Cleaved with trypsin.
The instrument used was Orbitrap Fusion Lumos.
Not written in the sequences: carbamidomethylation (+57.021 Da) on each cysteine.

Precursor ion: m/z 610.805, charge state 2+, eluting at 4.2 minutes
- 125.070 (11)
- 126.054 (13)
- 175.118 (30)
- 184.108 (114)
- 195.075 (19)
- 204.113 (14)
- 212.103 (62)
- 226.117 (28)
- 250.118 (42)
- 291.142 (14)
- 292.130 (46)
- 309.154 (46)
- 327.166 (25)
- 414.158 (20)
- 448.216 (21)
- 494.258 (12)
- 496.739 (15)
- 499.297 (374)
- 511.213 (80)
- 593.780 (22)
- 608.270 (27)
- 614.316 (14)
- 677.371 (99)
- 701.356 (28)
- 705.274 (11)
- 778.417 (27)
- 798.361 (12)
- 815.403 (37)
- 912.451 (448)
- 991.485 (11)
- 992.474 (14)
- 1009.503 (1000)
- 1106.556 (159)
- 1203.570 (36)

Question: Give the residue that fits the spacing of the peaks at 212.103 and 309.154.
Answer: Gap: 97.051 | Match: proline (P) | Residue mass: 97.053

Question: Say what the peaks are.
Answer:
175.118 y1
499.297 y4
701.356 y6
815.403 y7
912.451 y8
1009.503 y9
1106.556 y10
212.103 b2
309.154 b3
448.216 y8-NH3²⁺
991.485 y9-H2O
992.474 y9-NH3
496.739 y9-NH3²⁺
195.075 b2-NH3
291.142 b3-H2O
292.130 b3-NH3
184.108 a2
414.158 PNSD internal
511.213 PPNSD internal
608.270 PPPNSD internal

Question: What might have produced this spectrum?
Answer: NPPPNSDPNLR - confident, 99%

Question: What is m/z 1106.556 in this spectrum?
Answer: At m/z 1106.556 the ion is y10, which denotes the last 10 residues (PPPNSDPNLR), charge 1+.

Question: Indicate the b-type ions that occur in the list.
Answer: b2 and b3.